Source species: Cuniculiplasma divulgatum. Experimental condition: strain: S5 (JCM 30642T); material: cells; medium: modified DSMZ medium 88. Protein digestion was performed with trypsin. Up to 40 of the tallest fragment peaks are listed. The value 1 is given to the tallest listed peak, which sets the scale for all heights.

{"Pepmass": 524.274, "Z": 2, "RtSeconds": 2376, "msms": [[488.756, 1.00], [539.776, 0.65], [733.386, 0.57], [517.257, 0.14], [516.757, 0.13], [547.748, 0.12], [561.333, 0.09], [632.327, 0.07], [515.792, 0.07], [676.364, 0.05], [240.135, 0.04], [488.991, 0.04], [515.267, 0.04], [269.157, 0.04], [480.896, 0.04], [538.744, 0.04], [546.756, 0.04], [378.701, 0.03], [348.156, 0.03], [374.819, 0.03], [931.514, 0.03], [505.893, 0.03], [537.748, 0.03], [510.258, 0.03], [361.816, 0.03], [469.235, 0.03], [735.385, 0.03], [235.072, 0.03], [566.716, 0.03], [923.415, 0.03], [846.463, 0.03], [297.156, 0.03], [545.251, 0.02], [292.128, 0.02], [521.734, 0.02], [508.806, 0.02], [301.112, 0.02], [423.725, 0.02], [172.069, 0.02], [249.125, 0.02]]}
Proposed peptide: GGSIGDSVTVR, probability 90%
PTMs: none
Calculated monoisotopic mass: 1046.5356 Da
Cleavages seen: 4 of 10
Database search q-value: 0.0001
Source protein: Transcription elongation factor Spt5 (CPM_0190, A0A1N5SGR9)
Measured neutral mass: 1046.533 Da
Peaks accounted for:
  561.333 y5
  676.364 y6 +D
  733.386 y7 +G
  846.463 y8 +I
  297.156 b4-18
  515.267 prec-18^2+